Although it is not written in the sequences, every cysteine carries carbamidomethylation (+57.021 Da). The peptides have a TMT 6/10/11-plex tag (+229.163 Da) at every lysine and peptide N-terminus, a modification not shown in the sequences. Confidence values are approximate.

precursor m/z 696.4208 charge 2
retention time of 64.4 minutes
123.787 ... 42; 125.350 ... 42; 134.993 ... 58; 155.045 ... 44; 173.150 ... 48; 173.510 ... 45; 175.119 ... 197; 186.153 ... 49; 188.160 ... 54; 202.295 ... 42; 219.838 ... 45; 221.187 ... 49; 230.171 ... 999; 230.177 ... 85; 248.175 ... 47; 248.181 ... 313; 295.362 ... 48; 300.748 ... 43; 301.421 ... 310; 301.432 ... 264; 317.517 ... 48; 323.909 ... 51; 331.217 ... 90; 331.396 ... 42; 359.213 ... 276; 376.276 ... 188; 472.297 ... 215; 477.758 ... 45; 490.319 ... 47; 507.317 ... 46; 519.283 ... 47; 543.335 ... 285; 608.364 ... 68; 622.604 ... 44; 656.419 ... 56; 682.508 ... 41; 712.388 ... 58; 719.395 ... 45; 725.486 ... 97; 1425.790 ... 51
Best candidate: ELALQTMK (99%)
Modified residues: only the fixed ones
Chemical formula: C56[13C]8H112N12[15N]2O17S
Precursor mass error: +0.8 ppm
Bond coverage: 7 of 7
Source protein: ATP-dependent RNA helicase DDX54 (Ddx54, Q8K4L0)
Location: 176-183
Species: Mus musculus
Measured neutral mass: 1390.827 Da
Stretches of unproven order: none
What each peak is: 376.276 -> y1 +K, 507.317 -> y2 +M, 608.364 -> y3 +T, 359.213 -> b1 +E, 472.297 -> b2 +L, 543.335 -> b3 +A, 656.419 -> b4 +L, 719.395 -> y4-NH3, 331.217 -> a1, 230.171 -> whole tag

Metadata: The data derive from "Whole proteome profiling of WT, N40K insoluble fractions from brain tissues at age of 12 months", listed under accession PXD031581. The analysed material came from Mus musculus. Experimental condition: run type: fraction series; material: hippocampus; time: 12 months of age; extract: RIPA-insoluble fraction (8 M urea, 2% SDS); tmt mix: wild type and N40K transgenic; fraction: 15. Digestion was done with trypsin. MS/MS on Q Exactive HF, fragmentation by HCD.